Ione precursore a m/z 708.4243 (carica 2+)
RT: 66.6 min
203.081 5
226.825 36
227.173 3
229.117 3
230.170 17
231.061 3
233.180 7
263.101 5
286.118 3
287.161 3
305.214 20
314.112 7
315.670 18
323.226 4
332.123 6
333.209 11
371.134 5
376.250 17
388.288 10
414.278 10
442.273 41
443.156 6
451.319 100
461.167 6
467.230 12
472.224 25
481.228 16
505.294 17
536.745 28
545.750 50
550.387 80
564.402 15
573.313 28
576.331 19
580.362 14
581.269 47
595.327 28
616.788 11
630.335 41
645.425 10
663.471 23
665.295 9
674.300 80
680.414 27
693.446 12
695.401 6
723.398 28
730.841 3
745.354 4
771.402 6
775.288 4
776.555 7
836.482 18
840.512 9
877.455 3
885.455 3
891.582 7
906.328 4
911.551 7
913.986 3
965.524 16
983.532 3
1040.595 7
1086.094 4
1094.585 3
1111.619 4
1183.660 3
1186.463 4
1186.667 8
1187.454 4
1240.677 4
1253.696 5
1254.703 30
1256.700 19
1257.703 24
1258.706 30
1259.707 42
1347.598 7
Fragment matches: 305.214 [whole tag], 376.250 [b1], 451.319 [y1], 505.294 [b2], 576.331 [b3], 580.362 [y2], 693.446 [y3], 695.401 [a4], 723.398 [b4], 836.482 [b5], 840.512 [y4], 911.551 [y5], 965.524 [b6], 1040.595 [y6]
Leading candidate: (+304.21)-AEAFLEK(+304.21)
Probability correct: 0.99
Calculated mass: 1414.8317 Da
Error: +1.6 ppm
Intensity explained: 23%
Bonds covered: 6 of 6
Source protein: Uncharacterized protein (Bd2846, Q6MJD3)
Location: 194-200
Protein's organism: Bdellovibrio bacteriovorus
Measured neutral mass: 1414.834 Da

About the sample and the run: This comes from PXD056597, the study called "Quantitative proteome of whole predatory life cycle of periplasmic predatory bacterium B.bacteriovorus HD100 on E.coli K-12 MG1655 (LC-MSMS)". The origin of the sample is Bdellovibrio bacteriovorus HD100. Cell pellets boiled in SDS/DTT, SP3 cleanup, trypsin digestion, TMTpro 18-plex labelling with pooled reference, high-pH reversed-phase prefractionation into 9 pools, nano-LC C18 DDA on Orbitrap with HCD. Experimental condition: strain: HD100 and K-12 MG1655; material: cell pellet; genotype: wild type; medium: Ca/HEPES buffer. Protease used: trypsin. The peptides were measured on Orbitrap Fusion Lumos.